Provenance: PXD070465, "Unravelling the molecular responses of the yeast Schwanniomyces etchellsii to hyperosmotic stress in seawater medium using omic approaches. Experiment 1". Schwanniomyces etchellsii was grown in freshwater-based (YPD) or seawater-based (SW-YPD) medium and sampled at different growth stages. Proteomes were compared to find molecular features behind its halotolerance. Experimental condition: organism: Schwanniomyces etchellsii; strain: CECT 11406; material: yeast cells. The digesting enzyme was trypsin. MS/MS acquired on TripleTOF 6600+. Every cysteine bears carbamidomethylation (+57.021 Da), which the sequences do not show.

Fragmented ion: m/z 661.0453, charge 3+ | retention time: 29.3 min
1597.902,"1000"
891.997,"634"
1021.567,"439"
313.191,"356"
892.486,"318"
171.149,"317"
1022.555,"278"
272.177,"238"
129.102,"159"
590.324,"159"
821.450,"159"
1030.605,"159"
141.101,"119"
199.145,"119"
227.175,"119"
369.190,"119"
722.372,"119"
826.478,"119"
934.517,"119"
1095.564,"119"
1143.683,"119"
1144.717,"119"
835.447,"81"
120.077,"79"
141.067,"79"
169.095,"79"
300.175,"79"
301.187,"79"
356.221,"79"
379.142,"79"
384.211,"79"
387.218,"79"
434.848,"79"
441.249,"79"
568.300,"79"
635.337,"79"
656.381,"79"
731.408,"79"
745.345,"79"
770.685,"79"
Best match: VVNAPDLELVSIKEDLVK
Confidence: 90%
Mods: none; Chemical formula: C89H153N21O29; Calculated mass: 1980.1143 Da; Error: -0.1 ppm; Backbone bonds with an ion: 5 of 17; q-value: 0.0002; Neutral mass: 1980.114 Da; Stretches of unproven order: P5-E8, V10-K18
Fragment assignments: 129.102 y1-H2O; 171.149 a2; 199.145 b2; 313.191 b3; 568.300 internal-PDLEL; 891.997 y16^2; 1030.605 y9; 1143.683 y10; 1597.902 y14